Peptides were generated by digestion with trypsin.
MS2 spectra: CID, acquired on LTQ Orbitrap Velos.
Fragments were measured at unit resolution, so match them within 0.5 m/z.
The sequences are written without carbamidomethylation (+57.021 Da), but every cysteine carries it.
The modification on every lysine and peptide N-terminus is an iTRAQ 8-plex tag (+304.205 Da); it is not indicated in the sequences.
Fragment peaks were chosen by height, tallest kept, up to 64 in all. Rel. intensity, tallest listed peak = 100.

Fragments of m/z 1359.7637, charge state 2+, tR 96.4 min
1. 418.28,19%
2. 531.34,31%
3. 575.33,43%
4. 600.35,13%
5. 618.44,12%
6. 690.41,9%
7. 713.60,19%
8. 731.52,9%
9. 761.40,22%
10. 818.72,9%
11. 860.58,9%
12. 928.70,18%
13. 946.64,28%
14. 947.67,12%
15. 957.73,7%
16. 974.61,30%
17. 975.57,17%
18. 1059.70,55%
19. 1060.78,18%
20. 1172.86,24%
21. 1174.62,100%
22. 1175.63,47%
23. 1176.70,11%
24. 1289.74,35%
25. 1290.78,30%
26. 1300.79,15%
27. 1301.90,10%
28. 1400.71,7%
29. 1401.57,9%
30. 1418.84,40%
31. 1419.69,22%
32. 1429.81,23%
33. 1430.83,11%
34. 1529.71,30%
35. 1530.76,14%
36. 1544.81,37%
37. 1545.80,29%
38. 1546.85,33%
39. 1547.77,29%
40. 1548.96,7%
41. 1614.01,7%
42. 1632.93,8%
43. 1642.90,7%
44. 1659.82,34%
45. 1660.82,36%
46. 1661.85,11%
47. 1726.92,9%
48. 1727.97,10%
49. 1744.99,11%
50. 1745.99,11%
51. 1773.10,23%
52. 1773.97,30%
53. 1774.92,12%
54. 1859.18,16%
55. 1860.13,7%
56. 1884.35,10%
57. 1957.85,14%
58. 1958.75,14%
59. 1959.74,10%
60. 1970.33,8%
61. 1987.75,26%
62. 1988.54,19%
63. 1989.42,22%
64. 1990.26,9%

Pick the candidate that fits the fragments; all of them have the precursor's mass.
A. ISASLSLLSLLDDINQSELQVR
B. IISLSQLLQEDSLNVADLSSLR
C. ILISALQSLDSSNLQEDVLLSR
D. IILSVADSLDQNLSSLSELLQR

Pick B, IISLSQLLQEDSLNVADLSSLR. b and y ions with a match: 10 for A, 26 for B, 4 for C and 5 for D.

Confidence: 99%
Fragment assignments:
b1	418.28
b2	531.34
y5	575.33
b3-H2O	600.35
b3	618.44
y6	690.41
b4-H2O	713.60
b4	731.52
y7	761.40
b5	818.72
y8	860.58
b6-H2O	928.70
b6	946.64
b6 isotope	947.67
y9-NH3	957.73
y9	974.61
y9 isotope	975.57
b7	1059.70
b7 isotope	1060.78
b8	1172.86
y11	1174.62
y11 isotope	1175.63
y12	1289.74
y12 isotope	1290.78
b9	1300.79
b9 isotope	1301.90
y13-H2O	1400.71
y13	1418.84
y13 isotope	1419.69
b10	1429.81
b10 isotope	1430.83
y14-NH3	1529.71
y14-NH3 isotope	1530.76
b11	1544.81
b11 isotope	1545.80
y14	1546.85
y14 isotope	1547.77
b12-H2O	1614.01
y15-NH3	1642.90
y15	1659.82
y15 isotope	1660.82
b13-H2O	1726.92
b13-NH3	1727.97
b13	1744.99
b13 isotope	1745.99
y16	1773.10
y16 isotope	1773.97
b14	1859.18
b14 isotope	1860.13